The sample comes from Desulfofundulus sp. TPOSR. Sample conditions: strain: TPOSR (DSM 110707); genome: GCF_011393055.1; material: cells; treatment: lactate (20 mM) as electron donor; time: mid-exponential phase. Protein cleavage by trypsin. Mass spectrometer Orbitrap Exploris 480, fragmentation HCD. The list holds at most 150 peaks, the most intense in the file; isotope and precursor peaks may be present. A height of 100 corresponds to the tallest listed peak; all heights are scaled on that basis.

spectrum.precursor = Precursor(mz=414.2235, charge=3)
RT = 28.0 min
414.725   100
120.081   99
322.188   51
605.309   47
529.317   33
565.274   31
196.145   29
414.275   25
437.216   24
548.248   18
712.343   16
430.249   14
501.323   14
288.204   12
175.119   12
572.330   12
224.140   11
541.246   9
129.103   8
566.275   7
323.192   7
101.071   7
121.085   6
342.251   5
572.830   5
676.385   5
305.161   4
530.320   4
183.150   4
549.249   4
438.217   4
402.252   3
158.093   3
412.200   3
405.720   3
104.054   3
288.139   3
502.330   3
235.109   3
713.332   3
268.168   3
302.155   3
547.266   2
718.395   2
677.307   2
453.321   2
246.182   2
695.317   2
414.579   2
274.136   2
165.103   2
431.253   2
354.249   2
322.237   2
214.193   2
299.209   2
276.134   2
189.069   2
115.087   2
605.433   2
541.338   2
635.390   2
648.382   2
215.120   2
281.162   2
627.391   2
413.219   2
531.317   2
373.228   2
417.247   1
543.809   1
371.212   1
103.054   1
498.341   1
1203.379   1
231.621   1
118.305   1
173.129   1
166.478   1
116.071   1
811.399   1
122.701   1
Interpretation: KIGMVFQDFR - secure, 99%
Mods: none; Precursor error: +4.2 ppm; Explained intensity: 54%; Bond coverage: 7 of 9; Order taken from the database: K1-G3
Ions assigned: 101.07 (imm. Q), 104.05 (imm. M), 120.08 (imm. F), 121.09 (imm. F+i), 158.09 (y1-NH3), 175.12 (y1), 189.07 (int(GM)), 214.19 (a2), 274.14 (y4-H2O²⁺), 276.13 (int(FQ)), 288.14 (int(GMV)), 299.21 (b3), 302.16 (int(IGM)), 305.16 (y2-NH3), 322.19 (y2), 323.19 (y2+i), 402.25 (a4), 430.25 (b4), 431.25 (b4+i), 437.22 (y3), 438.22 (y3+i), 501.32 (a5), 502.33 (a5+i), 529.32 (b5), 530.32 (b5+i), 547.27 (y4-H2O), 548.25 (y4-NH3), 549.25 (y4-NH3+i), 565.27 (y4), 566.28 (y4+i), 676.39 (b6), 695.32 (y5-NH3), 712.34 (y5)